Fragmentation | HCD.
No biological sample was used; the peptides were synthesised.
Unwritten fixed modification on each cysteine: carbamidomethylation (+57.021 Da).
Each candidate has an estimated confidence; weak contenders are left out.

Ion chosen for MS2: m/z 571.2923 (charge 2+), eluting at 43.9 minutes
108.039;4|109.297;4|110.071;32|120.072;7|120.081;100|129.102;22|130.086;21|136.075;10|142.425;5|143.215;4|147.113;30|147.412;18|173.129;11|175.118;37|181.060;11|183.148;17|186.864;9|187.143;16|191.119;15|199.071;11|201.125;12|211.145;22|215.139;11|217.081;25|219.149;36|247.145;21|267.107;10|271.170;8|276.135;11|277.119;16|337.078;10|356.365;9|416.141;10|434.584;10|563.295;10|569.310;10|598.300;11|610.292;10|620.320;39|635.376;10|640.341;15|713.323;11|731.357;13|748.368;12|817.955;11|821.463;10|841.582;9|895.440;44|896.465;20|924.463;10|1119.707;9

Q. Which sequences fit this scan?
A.
  FVFQGPFGSR (confidence 99%)

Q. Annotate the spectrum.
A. 175.118: y_1, 563.295: y_5, 620.320: y_6, 748.368: y_7, 895.440: y_8, 247.145: b_2, 731.357: y_7-NH3, 219.149: a_2, 120.081: imm(F)

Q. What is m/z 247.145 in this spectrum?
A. At m/z 247.145 the ion is b_2, which denotes the first 2 residues (FV), charge 1+.